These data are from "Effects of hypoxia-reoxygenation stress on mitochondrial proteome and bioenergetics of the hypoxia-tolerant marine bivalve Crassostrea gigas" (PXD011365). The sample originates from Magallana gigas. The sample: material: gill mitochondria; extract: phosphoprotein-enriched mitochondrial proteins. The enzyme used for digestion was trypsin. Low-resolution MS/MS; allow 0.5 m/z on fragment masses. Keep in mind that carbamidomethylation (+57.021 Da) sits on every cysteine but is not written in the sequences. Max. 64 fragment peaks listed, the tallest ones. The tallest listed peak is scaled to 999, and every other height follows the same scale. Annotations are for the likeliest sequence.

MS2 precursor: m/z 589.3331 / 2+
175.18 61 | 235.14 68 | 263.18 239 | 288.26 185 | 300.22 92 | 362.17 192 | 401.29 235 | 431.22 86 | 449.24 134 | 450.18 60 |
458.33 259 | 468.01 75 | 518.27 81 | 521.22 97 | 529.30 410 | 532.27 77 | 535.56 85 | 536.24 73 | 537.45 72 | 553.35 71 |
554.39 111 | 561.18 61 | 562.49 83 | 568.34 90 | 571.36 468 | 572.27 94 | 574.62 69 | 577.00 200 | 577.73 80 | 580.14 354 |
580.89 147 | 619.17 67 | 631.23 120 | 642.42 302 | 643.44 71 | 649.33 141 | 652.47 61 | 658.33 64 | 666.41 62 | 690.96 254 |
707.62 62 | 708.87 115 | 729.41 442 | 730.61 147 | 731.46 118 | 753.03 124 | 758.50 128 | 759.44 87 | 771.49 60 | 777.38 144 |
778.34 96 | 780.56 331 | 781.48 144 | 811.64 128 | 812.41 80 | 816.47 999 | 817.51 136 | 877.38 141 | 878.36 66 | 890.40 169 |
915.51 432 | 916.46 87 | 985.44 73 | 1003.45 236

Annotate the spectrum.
{"175.18": "y1 +R", "288.26": "y2 +L", "401.29": "y3 +L", "529.30": "y4 +Q", "642.42": "y5 +L", "729.41": "y6 +S", "816.47": "y7 +S", "915.51": "y8 +V", "458.33": "y8^2", "263.18": "b2 +FD", "362.17": "b3 +V", "449.24": "b4 +S", "536.24": "b5 +S", "649.33": "b6 +L", "777.38": "b7 +Q", "890.40": "b8 +L", "1003.45": "b9 +L", "431.22": "b4-H2O", "518.27": "b5-H2O", "631.23": "b6-H2O", "985.44": "b9-H2O", "235.14": "a2", "580.14": "parent-H2O^2", "643.44": "y5 13C", "817.51": "y7 13C", "916.46": "y8 13C"}

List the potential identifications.
FDVSSLQLLR
Chance of being right: 0.99

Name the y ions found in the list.
y1, y2, y3, y4, y5, y6, y7 and y8.

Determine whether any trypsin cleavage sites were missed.
No missed sites.